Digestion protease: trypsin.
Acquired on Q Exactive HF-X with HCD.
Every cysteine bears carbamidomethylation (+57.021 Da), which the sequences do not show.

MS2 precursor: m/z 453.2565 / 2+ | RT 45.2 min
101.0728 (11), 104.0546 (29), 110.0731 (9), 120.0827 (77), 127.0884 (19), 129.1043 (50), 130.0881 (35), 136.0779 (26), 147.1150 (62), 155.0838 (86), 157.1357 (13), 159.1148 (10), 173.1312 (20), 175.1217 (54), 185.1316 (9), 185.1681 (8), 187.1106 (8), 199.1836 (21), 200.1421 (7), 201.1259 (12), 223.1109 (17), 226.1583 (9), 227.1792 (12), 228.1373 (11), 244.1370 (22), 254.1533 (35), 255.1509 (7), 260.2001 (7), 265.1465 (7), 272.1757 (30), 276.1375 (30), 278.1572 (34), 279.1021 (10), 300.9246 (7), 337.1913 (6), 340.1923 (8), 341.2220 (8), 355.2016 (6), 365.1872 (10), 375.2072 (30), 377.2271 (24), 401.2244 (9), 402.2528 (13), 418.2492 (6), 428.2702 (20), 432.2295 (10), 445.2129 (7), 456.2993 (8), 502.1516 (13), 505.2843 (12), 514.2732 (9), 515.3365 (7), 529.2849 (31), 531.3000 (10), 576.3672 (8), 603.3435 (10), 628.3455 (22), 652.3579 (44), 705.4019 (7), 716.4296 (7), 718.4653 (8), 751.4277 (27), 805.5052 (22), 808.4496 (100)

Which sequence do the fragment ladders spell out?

The precursor, m/z 453.2565 with charge state 2+, has neutral mass 904.498 Da.

y fragments, read from the C-terminus, starting with one water and one proton (19.018):
y1 147.1150: +128.0972 = K
y2 278.1572: +131.0422 = M
y3 377.2271: +99.0699 = V
y4 505.2843: +128.0572 = Q
y5 652.3579: +147.0736 = F
y6 751.4277: +99.0698 = V
y7 808.4496: +57.0219 = G
Final y -> MH+: 97.06 = P

Series: b; read from: N-terminus; start: a proton (1.007):
b2 155.0838: +154.0765 = possibly G + P (order not shown)
b3 254.1533: +99.0695 = V
b4 401.2244: +147.0711 = F
b5 529.2849: +128.0605 = Q
Step from the final b ion to the whole peptide (MH+ - H2O): 358.21 = residues not identified by this step

It matches PGVFQVMK, which is 904.484 Da by calculation.

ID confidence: 0.99
Assigned peaks: 808.45 y7; 155.08 b2; 120.08 Imm-F; 147.12 y1; 129.10 y1-18; 652.36 y5; 254.15 b3; 130.09 y1-17; 278.16 y2; 529.28 b5; 276.14 int. FQ; 375.21 int. VFQ; 104.05 Imm-M; 751.43 y6; 377.23 y3; 127.09 a2; 505.28 y4; 228.14 int. QV; 101.07 Imm-Q; 432.23 int. GVFQ; 226.16 a3; 401.22 b4; 200.14 int. QV-28